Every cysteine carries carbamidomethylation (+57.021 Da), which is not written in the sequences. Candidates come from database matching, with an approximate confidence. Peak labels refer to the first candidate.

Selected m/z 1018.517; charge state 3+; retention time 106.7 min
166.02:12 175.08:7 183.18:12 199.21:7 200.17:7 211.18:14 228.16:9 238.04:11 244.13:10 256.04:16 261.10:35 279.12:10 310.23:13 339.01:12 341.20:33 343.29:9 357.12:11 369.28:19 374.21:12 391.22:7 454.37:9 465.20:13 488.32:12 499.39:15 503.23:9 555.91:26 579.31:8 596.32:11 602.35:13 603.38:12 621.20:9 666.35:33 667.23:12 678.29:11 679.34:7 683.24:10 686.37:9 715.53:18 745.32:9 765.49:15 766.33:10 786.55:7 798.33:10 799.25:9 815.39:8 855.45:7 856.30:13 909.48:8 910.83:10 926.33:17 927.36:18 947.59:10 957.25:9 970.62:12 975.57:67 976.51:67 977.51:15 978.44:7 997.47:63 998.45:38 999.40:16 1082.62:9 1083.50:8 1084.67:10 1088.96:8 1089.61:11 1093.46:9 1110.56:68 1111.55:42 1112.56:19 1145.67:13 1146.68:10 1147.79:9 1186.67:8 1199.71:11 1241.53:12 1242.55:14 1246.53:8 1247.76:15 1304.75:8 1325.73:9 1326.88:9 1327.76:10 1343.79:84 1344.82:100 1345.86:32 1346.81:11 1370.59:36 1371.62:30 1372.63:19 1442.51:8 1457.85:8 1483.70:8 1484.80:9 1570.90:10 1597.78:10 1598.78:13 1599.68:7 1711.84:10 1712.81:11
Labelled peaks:
261.10 → y2
374.21 → y3
503.23 → y4
666.35 → y5
765.49 → y6
975.57 → y8
488.32 → y8(2+)
1145.67 → y10
1343.79 → y12
1570.90 → y14
166.02 → b1
279.12 → b2
465.20 → b4
596.32 → b5
683.24 → b6
798.33 → b7
926.33 → b8
997.47 → b9
499.39 → b9(2+)
1110.56 → b10
555.91 → b10(2+)
1241.53 → b11
621.20 → b11(2+)
1370.59 → b12
1483.70 → b13
1597.78 → b14
1088.96 → b20(2+)
244.13 → y2-NH3
1325.73 → y12-H2O
909.48 → b8-NH3
1093.46 → b10-NH3
667.23 → y5 M+1
998.45 → b9 M+1
1111.55 → b10 M+1
1146.68 → y10 M+1
1326.88 → y12-H2O M+1
1371.62 → b12 M+1
Rank 1: (+27.99)-HLEGMSDQAIMELNLPTGIPIVYELNK
Reliability: 80%
Could also be: something else [20%]
Measured neutral mass: 3052.529 Da

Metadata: Derived from Homo sapiens. Label-free proteomic profiling of healthy human skeletal muscle biopsies from two groups, to describe molecular differences in muscle under physiological conditions. The proteomes of the two groups were compared as part of a combined morphological, transcriptomic and proteomic study. Recorded for this sample: material: skeletal muscle biopsy; clinical group: healthy (no neuromuscular disorder); extract: whole tissue protein lysate, tryptic digest. Digestion was done with trypsin. The fragmentation method was HCD, and the measurements were made on Orbitrap Fusion Lumos. Low-resolution MS/MS; allow 0.5 m/z on fragment masses.